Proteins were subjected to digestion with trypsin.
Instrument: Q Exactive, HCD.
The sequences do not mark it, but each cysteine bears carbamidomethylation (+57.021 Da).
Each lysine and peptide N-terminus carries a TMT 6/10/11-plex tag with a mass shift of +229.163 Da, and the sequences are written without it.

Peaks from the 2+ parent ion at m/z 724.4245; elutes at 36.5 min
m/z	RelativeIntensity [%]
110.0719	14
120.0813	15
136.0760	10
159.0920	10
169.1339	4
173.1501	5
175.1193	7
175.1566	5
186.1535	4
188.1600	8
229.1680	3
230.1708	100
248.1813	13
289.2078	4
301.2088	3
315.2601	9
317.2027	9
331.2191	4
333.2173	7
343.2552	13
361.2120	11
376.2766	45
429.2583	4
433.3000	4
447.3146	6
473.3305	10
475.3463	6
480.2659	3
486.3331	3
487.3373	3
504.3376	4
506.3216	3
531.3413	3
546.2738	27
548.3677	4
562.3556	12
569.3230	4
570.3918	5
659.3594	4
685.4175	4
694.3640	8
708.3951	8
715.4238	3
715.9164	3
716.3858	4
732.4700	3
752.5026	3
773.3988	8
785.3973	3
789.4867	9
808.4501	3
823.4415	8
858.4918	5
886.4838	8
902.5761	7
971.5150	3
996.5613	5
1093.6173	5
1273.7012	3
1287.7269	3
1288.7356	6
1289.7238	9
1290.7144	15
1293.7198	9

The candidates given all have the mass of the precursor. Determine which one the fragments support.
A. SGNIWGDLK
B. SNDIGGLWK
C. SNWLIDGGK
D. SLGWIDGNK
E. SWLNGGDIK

B. Matches among the b and y ions: 2 for A, 11 for B, 3 for C, 2 for D and 2 for E.

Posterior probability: 99%
Ion assignments: immonium W 159.0920, tag ion 230.1708, a1 289.2078, b1 317.2027, y1 376.2766, b3 546.2738, y2 562.3556, b4 659.3594, prec-H2O^2 715.4238, prec-NH3^2 715.9164, b5 716.3858, y4 732.4700, b6 773.3988, y5 789.4867, a7 858.4918, b7 886.4838, y6 902.5761